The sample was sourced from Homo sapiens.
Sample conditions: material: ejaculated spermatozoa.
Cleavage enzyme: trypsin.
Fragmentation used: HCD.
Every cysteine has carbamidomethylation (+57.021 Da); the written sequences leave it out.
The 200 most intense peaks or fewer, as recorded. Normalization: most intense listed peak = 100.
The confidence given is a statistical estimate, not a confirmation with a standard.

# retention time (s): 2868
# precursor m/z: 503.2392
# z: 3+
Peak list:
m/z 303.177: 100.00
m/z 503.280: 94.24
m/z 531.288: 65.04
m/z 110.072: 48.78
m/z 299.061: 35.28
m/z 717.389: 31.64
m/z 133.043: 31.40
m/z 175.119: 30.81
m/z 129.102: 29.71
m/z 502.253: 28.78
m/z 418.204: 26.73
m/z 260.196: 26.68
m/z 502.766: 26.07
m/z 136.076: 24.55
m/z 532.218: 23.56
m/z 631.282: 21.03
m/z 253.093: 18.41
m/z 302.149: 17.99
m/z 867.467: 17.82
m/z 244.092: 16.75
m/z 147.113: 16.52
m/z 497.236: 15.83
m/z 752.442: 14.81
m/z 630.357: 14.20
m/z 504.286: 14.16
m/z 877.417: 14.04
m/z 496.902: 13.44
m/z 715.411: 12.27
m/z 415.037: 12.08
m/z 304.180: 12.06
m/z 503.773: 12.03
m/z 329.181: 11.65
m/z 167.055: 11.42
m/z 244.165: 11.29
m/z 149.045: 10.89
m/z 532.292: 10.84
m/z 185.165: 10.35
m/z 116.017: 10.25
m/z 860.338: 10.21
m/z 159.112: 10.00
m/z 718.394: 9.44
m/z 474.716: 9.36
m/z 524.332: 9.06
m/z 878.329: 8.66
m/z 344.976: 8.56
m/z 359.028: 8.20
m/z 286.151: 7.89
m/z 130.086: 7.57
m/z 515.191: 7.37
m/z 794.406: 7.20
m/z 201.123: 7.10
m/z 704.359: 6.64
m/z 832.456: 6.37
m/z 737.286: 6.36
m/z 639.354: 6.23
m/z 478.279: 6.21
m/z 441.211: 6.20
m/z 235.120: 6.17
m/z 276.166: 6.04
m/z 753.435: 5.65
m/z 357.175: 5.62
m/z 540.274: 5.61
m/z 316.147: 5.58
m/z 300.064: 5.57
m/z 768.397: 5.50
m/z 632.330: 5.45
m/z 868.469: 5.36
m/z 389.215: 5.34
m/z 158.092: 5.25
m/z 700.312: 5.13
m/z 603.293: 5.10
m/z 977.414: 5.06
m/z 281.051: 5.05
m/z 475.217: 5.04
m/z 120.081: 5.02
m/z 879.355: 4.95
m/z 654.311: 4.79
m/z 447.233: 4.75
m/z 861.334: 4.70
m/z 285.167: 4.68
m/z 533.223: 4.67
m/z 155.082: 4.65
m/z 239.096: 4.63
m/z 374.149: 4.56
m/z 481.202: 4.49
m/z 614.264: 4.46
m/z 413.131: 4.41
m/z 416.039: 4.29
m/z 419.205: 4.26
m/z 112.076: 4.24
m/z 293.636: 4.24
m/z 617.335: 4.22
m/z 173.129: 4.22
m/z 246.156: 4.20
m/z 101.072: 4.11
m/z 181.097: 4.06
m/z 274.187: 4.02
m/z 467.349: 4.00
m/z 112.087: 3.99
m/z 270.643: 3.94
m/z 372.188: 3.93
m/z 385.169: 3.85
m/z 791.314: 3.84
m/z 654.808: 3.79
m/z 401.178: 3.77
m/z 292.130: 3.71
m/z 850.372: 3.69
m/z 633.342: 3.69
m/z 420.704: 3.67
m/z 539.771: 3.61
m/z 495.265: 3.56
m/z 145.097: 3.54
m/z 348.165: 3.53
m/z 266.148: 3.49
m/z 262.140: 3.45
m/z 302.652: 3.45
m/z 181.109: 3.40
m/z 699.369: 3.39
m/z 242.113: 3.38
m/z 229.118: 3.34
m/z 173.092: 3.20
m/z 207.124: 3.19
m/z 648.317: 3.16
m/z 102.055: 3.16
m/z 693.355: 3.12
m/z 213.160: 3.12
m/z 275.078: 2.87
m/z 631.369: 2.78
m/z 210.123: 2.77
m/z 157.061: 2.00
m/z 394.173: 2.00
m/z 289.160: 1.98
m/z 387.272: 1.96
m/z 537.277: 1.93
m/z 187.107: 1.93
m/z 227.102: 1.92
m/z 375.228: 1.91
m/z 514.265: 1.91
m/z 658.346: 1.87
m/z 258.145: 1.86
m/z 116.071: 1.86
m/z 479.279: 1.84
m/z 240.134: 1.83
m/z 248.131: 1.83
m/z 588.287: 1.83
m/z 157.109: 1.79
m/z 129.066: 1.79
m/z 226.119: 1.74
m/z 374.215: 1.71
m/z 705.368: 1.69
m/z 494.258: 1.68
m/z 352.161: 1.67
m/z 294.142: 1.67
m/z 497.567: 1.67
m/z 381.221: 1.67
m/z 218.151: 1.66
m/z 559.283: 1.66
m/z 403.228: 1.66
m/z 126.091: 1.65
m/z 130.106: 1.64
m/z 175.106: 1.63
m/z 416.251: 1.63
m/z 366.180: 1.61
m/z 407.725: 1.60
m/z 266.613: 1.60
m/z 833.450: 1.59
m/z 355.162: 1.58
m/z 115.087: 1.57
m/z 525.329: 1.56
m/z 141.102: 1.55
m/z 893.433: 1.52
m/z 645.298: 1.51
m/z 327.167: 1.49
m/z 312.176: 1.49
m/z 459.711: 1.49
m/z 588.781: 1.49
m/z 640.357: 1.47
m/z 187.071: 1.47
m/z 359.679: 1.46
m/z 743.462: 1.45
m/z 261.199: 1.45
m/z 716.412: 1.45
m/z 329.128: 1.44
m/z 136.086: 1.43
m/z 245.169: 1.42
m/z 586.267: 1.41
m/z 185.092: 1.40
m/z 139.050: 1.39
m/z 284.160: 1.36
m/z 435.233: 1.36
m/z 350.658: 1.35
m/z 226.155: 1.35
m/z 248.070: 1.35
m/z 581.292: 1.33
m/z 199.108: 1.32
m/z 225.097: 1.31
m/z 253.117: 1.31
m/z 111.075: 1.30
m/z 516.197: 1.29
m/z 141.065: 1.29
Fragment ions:
- 175.119: y1 +R
- 303.177: y2 +Q
- 418.204: y3 +D
- 531.288: y4 +I
- 266.148: y4++
- 630.357: y5 +V
- 717.389: y6 +S
- 877.417: y7 +C
- 258.145: b2 +KE
- 372.188: b3 +N
- 532.218: b4 +C
- 266.613: b4++
- 631.282: b5 +V
- 316.147: b5++
- 791.314: b6 +C
- 977.414: b8 +SV
- 157.109: y1-H2O
- 158.092: y1-NH3
- 285.167: y2-H2O
- 286.151: y2-NH3
- 401.178: y3-NH3
- 514.265: y4-NH3
- 240.134: b2-H2O
- 355.162: b3-NH3
- 515.191: b4-NH3
- 614.264: b5-NH3
- 860.338: b7-H2O
- 603.293: a5
- 497.236: p-H2O+++
- 357.175: IDQ internal
- 374.149: NCV internal
- 101.072: imm Q
- 102.055: imm E
- 112.087: imm R-NH3
- 133.043: imm C(cam)
- 304.180: y2 iso1
- 419.205: y3 iso1
- 497.567: p-H2O+++ iso1
- 516.197: b4-NH3 iso1
- 532.292: y4 iso1
- 533.223: b4 iso1
- 718.394: y6 iso1
- 861.334: b7-H2O iso1
Peptide call: KENCVCSVIDQR
Confidence: very strong, 99%
Elemental formula: C59H102N20O22S2
Mass error: +2.6 ppm
Source protein: T-complex protein 11 homolog (TCP11, Q8WWU5)
Position in protein: 418-429
Taxon: Homo sapiens
Observed mass: 1506.696 Da